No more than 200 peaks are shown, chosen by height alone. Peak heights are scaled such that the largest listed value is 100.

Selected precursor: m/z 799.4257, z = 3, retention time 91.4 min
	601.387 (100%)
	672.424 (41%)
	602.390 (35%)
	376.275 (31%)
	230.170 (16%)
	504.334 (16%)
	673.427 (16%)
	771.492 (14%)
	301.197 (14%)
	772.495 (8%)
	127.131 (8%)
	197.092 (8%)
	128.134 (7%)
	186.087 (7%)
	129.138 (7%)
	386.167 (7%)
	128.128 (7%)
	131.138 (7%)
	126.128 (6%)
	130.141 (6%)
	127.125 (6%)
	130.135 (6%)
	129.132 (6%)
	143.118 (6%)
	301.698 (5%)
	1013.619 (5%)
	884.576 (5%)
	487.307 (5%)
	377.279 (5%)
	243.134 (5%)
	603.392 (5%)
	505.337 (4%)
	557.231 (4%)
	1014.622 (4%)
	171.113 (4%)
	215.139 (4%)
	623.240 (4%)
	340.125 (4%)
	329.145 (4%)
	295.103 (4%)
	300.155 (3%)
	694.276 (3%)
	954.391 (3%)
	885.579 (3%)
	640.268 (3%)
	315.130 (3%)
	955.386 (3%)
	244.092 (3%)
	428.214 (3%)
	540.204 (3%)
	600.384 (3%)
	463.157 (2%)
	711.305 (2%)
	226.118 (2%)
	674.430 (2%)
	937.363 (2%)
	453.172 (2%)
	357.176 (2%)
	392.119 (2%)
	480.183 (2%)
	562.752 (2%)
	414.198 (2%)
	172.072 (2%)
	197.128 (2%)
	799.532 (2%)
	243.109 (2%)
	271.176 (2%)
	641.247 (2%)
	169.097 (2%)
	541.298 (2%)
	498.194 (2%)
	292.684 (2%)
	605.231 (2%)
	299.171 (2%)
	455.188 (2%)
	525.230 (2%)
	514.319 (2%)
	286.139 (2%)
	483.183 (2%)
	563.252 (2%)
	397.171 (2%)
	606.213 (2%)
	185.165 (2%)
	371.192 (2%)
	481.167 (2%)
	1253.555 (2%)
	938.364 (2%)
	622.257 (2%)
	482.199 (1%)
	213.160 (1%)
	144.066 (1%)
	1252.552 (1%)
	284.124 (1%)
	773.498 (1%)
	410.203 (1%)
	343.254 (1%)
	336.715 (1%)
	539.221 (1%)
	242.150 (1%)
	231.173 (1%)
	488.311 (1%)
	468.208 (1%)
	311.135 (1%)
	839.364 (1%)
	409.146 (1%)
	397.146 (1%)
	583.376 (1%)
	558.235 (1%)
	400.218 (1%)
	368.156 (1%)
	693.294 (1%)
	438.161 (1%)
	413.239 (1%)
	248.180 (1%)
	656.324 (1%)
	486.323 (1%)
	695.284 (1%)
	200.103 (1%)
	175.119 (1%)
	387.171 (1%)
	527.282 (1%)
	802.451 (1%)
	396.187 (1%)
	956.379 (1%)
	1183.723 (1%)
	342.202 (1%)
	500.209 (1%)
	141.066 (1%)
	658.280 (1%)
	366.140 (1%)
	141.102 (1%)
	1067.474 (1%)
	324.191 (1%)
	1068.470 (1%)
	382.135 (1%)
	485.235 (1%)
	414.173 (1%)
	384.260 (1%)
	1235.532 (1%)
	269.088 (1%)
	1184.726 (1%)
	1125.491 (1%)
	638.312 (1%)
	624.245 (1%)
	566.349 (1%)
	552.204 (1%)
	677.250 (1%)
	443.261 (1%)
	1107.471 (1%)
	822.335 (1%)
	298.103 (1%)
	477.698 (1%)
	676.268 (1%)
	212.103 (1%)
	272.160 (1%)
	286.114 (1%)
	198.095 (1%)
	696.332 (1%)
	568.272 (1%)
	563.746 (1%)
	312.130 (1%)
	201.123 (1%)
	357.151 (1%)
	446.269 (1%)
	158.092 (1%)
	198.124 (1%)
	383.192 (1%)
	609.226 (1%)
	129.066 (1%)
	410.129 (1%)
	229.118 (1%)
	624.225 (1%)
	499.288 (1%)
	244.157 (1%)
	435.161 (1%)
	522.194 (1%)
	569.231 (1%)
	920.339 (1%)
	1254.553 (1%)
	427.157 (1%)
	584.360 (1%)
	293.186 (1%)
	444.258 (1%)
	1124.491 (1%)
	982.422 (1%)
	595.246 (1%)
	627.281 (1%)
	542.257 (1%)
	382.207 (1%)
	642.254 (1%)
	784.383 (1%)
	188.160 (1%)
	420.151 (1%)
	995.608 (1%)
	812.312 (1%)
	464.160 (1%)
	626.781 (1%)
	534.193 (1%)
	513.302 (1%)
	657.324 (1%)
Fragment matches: y1+ +K(tmt) at 376.28, y2+ +Q at 504.33, y3+ +P at 601.39, y3++ at 301.20, y4+ +A at 672.42, y4++ at 336.72, y5+ +V at 771.49, y6+ +I at 884.58, y7+ +E at 1013.62, y9+ +GI at 1183.72, b1+ +(ac)-T at 144.07, b3+ +AN at 329.15, b4+ +G at 386.17, b5+ +N at 500.21, b6+ +G at 557.23, b7+ +T at 658.28, y2-H2O+ at 486.32, y2-NH3+ at 487.31, y2-NH3++ at 244.16, y3-H2O+ at 583.38, y3-NH3+ at 584.36, y3-NH3++ at 292.68, y7-H2O+ at 995.61, b2-H2O+ at 197.09, b3-H2O+ at 311.14, b4-H2O+ at 368.16, b5-H2O+ at 482.20, b5-NH3+ at 483.18, b6-H2O+ at 539.22, b6-NH3+ at 540.20, b7-H2O+ at 640.27, b7-NH3+ at 641.25, b8-H2O+ at 711.31, b9-H2O+ at 839.36, b10-H2O+ at 954.39, b11-H2O+ at 1067.47, b12-H2O+ at 1124.49, b14-H2O+ at 1252.55, internal GA at 129.07, internal AP-CO at 141.10, internal LG-CO at 143.12, internal AN-CO at 158.09, internal AP at 169.10, internal LG at 171.11, internal NG at 172.07, internal IV-CO at 185.17, internal AN at 186.09, internal PQ-CO at 198.12, internal AQ at 200.10, internal DL-CO at 201.12, internal IV at 213.16, internal IE-CO at 215.14, internal PQ at 226.12, internal DL at 229.12, internal LGA at 242.15, internal ANG at 243.11, internal IE at 243.13, internal QD at 244.09, internal NGN at 286.11, internal DLG at 286.14, internal LGAG at 299.17, internal GIE at 300.16, internal AQD at 315.13, internal EIV-H2O at 324.19, internal EIV at 342.20, internal ANGN at 357.15, internal QDL at 357.18, internal AGIE at 371.19, internal GIEI at 413.24, internal QDLG at 414.20, internal AQDL at 428.21, tag ion at 230.17, reporter ion at 126.13, reporter ion at 127.13, reporter ion at 127.13, reporter ion at 128.13, reporter ion at 128.13, reporter ion at 129.13, reporter ion at 129.14, reporter ion at 130.14, reporter ion at 130.14, reporter ion at 131.14, b2-H2O+ M+1 at 198.10, tag ion M+1 at 231.17, y3-NH3++ M+1 at 293.19, y3++ M+1 at 301.70, y1+ M+1 at 377.28, b4+ M+1 at 387.17, y2-NH3+ M+1 at 488.31, y2+ M+1 at 505.34, b6+ M+1 at 558.24, y3+ M+1 at 602.39, y3+ M+2 at 603.39, b7-NH3+ M+1 at 642.25, y4+ M+1 at 673.43, y4+ M+2 at 674.43, y5+ M+1 at 772.50, y5+ M+2 at 773.50, y6+ M+1 at 885.58, y7+ M+1 at 1014.62, b11-H2O+ M+1 at 1068.47, b12-H2O+ M+1 at 1125.49, y9+ M+1 at 1184.73, b14-H2O+ M+1 at 1253.56, b14-H2O+ M+2 at 1254.55
ID: (ac)-TANGNGTAQDLGAGIEIVAPQK(tmt) [0.99]
Molecular formula: C99[13C]4H171N28[15N]O36; Precursor mass error: +0.3 ppm; Measured neutral mass: 2395.255 Da; Order not fixed by the main ion series: A2-N3, A8-A13, G14-I15

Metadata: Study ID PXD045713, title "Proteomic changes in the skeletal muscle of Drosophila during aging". The sample originates from Drosophila melanogaster. Thoraces (50 per sample) homogenised in 8 M urea, LysC/trypsin digestion, TMT 10-plex labelling, pooled, basic pH reverse-phase fractionation, acidic pH C18 nanoLC-MS/MS on Orbitrap Fusion, data-dependent HCD. Conditions of this sample: run type: fraction series; strain: w1118; material: thorax (skeletal muscle), male; mixed conditions: age 1 week and 8 weeks; fraction: 9. Protease: trypsin. Mass spectrometer: Orbitrap Fusion. Fragmentation method: HCD.